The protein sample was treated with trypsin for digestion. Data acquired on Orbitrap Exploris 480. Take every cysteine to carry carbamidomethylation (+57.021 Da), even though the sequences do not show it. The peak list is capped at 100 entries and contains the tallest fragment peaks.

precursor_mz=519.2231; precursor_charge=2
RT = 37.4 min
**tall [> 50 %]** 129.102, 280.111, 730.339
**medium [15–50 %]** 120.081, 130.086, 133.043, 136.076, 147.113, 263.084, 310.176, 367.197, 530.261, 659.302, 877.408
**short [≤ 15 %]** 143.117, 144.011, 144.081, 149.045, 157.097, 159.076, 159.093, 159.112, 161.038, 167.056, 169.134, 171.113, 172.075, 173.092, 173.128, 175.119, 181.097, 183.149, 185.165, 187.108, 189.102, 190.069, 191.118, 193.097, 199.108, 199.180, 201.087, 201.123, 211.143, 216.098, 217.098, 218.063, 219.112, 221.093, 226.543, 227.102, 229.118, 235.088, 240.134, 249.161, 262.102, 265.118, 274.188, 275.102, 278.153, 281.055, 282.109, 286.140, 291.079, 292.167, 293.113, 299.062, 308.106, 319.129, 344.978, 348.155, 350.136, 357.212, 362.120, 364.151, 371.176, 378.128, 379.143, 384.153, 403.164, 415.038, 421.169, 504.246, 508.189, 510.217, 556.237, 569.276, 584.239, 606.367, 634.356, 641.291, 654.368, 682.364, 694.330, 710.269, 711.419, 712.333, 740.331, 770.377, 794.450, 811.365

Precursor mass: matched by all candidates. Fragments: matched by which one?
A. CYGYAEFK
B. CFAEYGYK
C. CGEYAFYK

B, which is CFAEYGYK. For the b and y ions, the match counts are 2 for A, 10 for B and 4 for C.

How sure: almost certain, 99%
Fragment matches: [(120.081, "immonium F"), (129.102, "y1-H2O"), (130.086, "y1-NH3"), (133.043, "a1"), (136.076, "immonium Y"), (147.113, "y1"), (173.092, "AE-CO internal"), (191.118, "FA-CO internal"), (193.097, "YG-CO internal"), (201.087, "AE internal"), (219.112, "FA internal"), (221.093, "YG internal"), (265.118, "EY-CO internal"), (275.102, "EY-H2O internal"), (280.111, "a2"), (292.167, "y2-H2O"), (293.113, "EY internal"), (308.106, "b2"), (310.176, "y2"), (348.155, "FAE internal"), (350.136, "EYG internal"), (364.151, "AEY internal"), (367.197, "y3"), (379.143, "b3"), (384.153, "YGY internal"), (421.169, "AEYG internal"), (508.189, "b4"), (510.217, "p-H2O^2+"), (530.261, "y4"), (641.291, "y5-H2O"), (659.302, "y5"), (712.333, "y6-H2O"), (730.339, "y6"), (877.408, "y7")]